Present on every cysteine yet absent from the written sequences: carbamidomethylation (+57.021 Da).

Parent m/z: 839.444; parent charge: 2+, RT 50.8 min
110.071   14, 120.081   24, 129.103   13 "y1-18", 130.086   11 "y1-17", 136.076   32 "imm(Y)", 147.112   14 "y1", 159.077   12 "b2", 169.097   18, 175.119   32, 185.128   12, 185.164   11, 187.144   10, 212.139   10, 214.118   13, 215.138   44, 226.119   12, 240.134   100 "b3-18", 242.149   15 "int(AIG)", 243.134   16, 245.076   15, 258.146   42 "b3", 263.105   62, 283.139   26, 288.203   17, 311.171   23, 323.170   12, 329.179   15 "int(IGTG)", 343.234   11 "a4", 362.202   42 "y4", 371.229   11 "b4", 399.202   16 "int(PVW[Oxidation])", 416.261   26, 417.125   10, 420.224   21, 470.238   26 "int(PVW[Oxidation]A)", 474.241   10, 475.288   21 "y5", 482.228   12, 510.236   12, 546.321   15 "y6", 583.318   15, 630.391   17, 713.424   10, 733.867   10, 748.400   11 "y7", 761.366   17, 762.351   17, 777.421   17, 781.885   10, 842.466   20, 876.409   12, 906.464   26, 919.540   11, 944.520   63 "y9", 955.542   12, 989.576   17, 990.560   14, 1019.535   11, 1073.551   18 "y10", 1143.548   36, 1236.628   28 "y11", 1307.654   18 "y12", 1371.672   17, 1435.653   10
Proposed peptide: GTVIAYEPVW[Oxidation]AIGTGK
Estimated probability: 0.75
Observed mass: 1676.873 Da

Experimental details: Peptides were generated by digestion with trypsin. MS2 spectra: HCD, acquired on Q Exactive.